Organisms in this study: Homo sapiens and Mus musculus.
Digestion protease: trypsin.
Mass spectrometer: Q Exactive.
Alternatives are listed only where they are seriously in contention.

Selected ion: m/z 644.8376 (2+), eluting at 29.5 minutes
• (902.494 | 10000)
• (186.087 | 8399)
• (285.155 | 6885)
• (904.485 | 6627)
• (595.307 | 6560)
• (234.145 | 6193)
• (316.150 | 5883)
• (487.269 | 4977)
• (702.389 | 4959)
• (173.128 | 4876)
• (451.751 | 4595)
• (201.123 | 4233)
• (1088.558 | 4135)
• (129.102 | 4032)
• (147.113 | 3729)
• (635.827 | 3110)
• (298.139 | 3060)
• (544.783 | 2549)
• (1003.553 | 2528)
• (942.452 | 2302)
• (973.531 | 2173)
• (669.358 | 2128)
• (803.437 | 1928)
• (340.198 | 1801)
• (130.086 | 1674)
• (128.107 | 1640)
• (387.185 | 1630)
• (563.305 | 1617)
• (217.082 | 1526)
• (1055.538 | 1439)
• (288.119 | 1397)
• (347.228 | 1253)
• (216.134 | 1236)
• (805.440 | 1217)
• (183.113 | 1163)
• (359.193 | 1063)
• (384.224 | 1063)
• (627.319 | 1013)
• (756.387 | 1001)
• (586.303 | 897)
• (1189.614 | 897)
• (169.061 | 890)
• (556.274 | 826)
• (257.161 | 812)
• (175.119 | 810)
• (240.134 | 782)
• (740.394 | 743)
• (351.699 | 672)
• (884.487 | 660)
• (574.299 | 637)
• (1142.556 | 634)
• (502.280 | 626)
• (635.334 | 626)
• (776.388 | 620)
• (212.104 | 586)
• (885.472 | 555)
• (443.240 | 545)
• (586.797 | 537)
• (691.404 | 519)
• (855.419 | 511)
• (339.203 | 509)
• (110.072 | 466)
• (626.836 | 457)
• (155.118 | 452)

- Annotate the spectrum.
  * 129.102 = y1-H2O
* 130.086 = y1-NH3
* 147.113 = y1
* 173.128 = a2
* 183.113 = b2-H2O
* 201.123 = b2
* 212.104 = internal-PN
* 216.134 = y2-H2O
* 217.082 = internal-TD
* 234.145 = y2
* 288.119 = internal-TDA
* 298.139 = b3-H2O
* 316.150 = b3
* 340.198 = internal-PNK
* 347.228 = y3
* 359.193 = a4
* 387.185 = b4
* 443.240 = y8-NH3++
* 451.751 = y8++
* 487.269 = y9++
* 544.783 = y10++
* 556.274 = internal-PNKSE
* 563.305 = y5
* 586.303 = y11-H2O++
* 586.797 = y11-NH3++
* 595.307 = y11++
* 669.358 = internal-PNKSEI
* 691.404 = y6
* 805.440 = y7
* 884.487 = y8-H2O
* 885.472 = y8-NH3
* 902.494 = y8
* 942.452 = b9
* 973.531 = y9
* 1055.538 = b10
* 1088.558 = y10
* 1189.614 = y11

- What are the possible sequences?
  VTDAPNKSEISK
Estimated probability: 90%
Probable second peptide in the scan: ANVVTTPSTNRK, charge 2, m/z 644.35; its peaks: b2 186.087, b3 285.155, b4 384.224, y6 702.389, y7 803.437, y8 904.485, y9 1003.553